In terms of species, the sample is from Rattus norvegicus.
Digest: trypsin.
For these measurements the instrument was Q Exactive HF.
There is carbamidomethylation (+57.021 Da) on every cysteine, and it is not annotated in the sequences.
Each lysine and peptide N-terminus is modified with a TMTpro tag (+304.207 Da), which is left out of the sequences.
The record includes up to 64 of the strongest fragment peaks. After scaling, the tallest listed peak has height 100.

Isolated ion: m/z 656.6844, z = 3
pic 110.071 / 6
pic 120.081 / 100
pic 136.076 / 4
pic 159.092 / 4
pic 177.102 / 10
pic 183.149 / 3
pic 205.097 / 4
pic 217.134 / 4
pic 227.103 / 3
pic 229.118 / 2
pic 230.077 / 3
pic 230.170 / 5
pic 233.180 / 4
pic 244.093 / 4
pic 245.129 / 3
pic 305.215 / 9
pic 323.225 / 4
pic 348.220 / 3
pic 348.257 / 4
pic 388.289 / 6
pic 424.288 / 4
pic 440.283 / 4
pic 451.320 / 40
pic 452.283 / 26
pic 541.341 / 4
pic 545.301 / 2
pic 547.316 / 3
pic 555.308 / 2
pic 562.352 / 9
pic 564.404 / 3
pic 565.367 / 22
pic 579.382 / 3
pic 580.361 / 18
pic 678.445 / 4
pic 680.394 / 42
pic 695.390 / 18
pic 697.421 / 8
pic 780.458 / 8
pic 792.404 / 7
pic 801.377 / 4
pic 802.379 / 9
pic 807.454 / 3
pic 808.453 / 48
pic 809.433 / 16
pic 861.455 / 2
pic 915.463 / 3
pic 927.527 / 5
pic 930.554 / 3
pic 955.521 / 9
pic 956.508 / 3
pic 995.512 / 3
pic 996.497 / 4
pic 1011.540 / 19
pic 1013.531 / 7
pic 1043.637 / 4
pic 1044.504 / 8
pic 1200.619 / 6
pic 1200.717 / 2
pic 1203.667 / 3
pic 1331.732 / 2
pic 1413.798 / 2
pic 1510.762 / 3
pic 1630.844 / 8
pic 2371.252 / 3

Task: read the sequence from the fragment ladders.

The 3+ precursor ion, m/z 656.6844, has neutral mass 1967.031 Da.

y series, C-terminal residue first, counted from water plus a proton (19.018):
y1 451.320: +432.302 = K(+304.21)
y2 580.361: +129.041 = E
y3 695.390: +115.029 = D
y4 809.433: +114.043 = N
y5 956.508: +147.075 = F
y6 1013.531: +57.023 = G
Beyond the last y ion, up to the whole peptide (MH+): 954.51 = a gap, left open

The b-ion series, read from the N-terminus, with a start of 1.007 (one proton):
b1 452.283: +451.276 = F with the terminal +304.21
b2 565.367: +113.084 = L/I
b3 680.394: +115.027 = D
b4 808.453: +128.059 = Q
b5 955.521: +147.068 = F

Record: peptide FIDQFGFNDEK, matched; mass 1967.029 Da, calculated. Note that the steps do not separate L from I.

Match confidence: very strong
Labelled peaks: 120.081: immonium F, 177.102: int(FG-CO), 205.097: int(FG), 229.118: int(ID), 230.077: int(ND), 244.093: int(DQ), 305.215: whole tag, 424.288: a1, 451.320: y1, 452.283: b1, 562.352: y2-H2O, 565.367: b2, 580.361: y2, 680.394: b3, 695.390: y3, 780.458: a4, 792.404: y4-NH3, 808.453: b4, 809.433: y4, 927.527: a5, 955.521: b5, 956.508: y5, 995.512: b6-NH3, 996.497: y6-NH3, 1013.531: y6